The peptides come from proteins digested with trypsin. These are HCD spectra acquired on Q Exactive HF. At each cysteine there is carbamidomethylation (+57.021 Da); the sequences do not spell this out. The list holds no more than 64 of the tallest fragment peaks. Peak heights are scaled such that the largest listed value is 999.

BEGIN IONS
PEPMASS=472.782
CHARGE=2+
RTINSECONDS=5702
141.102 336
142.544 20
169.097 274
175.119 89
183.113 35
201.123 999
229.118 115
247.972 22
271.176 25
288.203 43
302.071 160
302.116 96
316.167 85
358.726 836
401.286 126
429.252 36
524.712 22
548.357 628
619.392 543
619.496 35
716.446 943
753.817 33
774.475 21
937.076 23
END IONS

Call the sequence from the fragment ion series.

Converting the precursor at m/z 472.782 (2+) to neutral mass gives 943.549 Da.

We read the y series from the C-terminus, starting from water plus a proton (19.018):
y1 175.119: +156.101 = R
y2 288.203: +113.084 = L/I
y3 401.286: +113.083 = L/I
y4 548.357: +147.071 = F
y5 619.392: +71.035 = A
y6 716.446: +97.054 = P
MH+ exceeds the last y ion by 228.11, corresponding to a mass that would fit D + L/I, or E + V, or M + P

Sequence with mass gaps: {228.11}PAFLLR. L is written for L/I.

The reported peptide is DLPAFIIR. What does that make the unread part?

DL accounts for the 228.11 gap (calc. 228.111).
The peptide's calculated mass is 943.549 Da.

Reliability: confident, 99%
Explained peaks: 141.102 PA-CO internal; 169.097 PA internal; 175.119 y1+; 201.123 a2+; 229.118 b2+; 271.176 y2-NH3+; 288.203 y2+; 316.167 PAF internal; 358.726 y6++; 401.286 y3+; 429.252 LPAF internal; 548.357 y4+; 619.392 y5+; 716.446 y6+